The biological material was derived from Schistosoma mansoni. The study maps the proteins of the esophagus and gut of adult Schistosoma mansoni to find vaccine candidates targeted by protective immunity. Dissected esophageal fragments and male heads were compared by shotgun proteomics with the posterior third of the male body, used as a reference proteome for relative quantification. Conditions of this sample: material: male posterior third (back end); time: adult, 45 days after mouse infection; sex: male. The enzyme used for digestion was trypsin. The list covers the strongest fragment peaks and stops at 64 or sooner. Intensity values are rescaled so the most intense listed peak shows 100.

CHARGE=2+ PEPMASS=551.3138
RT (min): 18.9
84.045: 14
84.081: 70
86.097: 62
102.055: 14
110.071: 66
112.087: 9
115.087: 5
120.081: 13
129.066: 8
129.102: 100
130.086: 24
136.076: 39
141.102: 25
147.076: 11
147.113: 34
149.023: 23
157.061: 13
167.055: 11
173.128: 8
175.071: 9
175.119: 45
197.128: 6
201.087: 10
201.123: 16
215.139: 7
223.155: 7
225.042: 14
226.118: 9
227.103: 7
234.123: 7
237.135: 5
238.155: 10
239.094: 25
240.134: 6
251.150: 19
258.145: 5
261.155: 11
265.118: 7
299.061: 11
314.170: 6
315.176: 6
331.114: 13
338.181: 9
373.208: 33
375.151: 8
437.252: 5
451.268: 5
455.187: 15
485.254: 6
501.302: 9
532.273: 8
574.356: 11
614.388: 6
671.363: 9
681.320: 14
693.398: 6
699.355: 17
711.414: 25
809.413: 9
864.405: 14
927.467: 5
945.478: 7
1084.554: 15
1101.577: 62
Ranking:
- SSAEIIKPEK (0.90)
Mods: none
Monoisotopic mass: 1100.6077 Da
Error: +4.8 ppm
Matched intensity: 38%
Cleavages seen: 6 of 9
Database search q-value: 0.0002
Observed mass: 1100.613 Da
Order not shown by the fragments: A3-E4, P8-E9
Fragment matches: {"147.113": "y(1)", "373.208": "y(3)", "501.302": "y(4)", "614.388": "y(5)", "175.071": "b(2)", "375.151": "b(4)", "129.102": "y(1)-H2O", "130.086": "y(1)-NH3", "258.145": "y(2)-H2O", "157.061": "b(2)-H2O", "147.076": "a(2)", "314.170": "internal-AEI", "84.045": "immonium E-H2O", "84.081": "immonium K-NH3", "86.097": "immonium L/I", "102.055": "immonium E"}